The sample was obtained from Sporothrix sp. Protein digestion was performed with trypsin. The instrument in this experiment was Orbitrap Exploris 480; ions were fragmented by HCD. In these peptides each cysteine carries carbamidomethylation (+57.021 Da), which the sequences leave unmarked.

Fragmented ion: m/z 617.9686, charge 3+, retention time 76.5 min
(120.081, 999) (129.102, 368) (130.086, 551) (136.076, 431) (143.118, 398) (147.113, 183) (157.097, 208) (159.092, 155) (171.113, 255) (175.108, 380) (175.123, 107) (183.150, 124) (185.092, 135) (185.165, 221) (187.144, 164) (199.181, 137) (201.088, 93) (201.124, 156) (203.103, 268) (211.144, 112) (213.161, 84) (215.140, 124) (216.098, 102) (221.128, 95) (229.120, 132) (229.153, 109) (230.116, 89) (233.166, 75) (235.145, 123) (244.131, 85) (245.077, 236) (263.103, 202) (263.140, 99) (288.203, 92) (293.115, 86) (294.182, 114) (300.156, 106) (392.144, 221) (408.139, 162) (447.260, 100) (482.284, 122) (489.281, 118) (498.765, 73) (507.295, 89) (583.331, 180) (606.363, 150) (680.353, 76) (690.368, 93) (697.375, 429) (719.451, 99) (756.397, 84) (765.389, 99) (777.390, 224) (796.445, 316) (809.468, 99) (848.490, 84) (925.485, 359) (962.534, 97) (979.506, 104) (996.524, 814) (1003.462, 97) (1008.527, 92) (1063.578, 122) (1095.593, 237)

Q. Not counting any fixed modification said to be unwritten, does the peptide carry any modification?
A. No, none to report.

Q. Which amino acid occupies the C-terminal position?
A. Arginine [R].

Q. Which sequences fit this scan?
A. TTFDEYVAEVNTGHLR
Certainty: 0.99
Other candidates: none

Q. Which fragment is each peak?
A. 120.081 F immonium; 136.076 Y immonium; 175.108 a2; 185.092 b2-18; 201.088 AE internal; 201.124 EV-28 internal; 203.103 b2; 216.098 NT internal; 229.120 EV internal; 235.145 YV-28 internal; 245.077 DE internal; 263.103 FD internal; 263.140 YV internal; 288.203 y2; 293.115 EY internal; 300.156 VAE internal; 392.144 FDE internal; 408.139 DEY internal; 482.284 y4; 498.765 y9^2; 583.331 y5; 680.353 y6-17; 697.375 y6; 796.445 y7; 925.485 y8; 979.506 y9-17; 996.524 y9; 1095.593 y10
Probable second peptide in the scan: AVTNEIVNVFK, charge 2, m/z 617.35; its peaks: 147.113 y1; 171.113 b2; 294.182 y2; 507.295 y4; 606.363 y5; 719.451 y6; 848.490 y7; 962.534 y8; 1063.578 y9